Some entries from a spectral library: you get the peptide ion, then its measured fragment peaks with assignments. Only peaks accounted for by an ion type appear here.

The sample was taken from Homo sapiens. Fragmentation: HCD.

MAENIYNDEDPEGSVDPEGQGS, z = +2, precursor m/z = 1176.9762
186.088  6 int GQ
291.131  4 y3
348.152  6 y4
412.184  19 int PEGQ
428.212  3 int AENI
542.229  5 b5-NH3
557.225  4 y6-NH3
559.259  22 b5
574.249  100 y6
671.265  4 y7-H2O
689.276  56 y7
722.319  13 b6
788.344  10 y8
932.396  22 y10
951.396  6 b8
1080.428  6 b9
1158.491  45 y12
1195.464  42 b10
1273.533  6 y13
1274.528  6 y13 13C
1421.542  15 b12
1631.658  4 y16
1646.685  6 b15-H2O
1647.669  13 b15-NH3
1779.723  16 b16
Confidence: 99%

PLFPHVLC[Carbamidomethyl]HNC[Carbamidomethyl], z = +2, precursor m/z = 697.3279
120.081  9 imm F
179.049  19 y1
183.149  92 a2
207.124  9 int PH-CO
211.144  100 b2
235.119  39 int PH
252.109  8 int HN
276.064  9 y2-NH3
293.092  17 y2
298.097  14 int C[Carbamidomethyl]H
334.188  11 int PHV
358.213  16 b3
382.189  8 int FPH
430.150  29 y3
470.199  18 y7++
518.726  13 y8++
590.181  17 y4
607.300  9 int PHVLC[Carbamidomethyl]
691.393  9 b6
703.265  30 y5
744.359  8 int PHVLC[Carbamidomethyl]H
802.334  23 y6
939.392  17 y7
1036.446  44 y8
Confidence: 99%

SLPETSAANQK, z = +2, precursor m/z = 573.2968
129.103  17 y1-H2O
130.087  4 y1-NH3
147.114  9 y1
173.130  51 a2
199.109  57 int PE-CO
201.125  5 b2
227.104  59 int PE
258.147  9 y2-NH3
310.143  12 int PET-H2O
328.152  17 int PET
372.191  9 y3-NH3
389.216  21 y3
460.254  17 y4
464.236  4 y9-H2O++
473.239  10 y9++
531.293  23 y5
618.325  24 y6
702.349  4 y7-NH3
719.373  100 y7
830.409  11 y8-H2O
831.393  4 y8-NH3
848.418  23 y8
945.478  21 y9
Confidence: 99%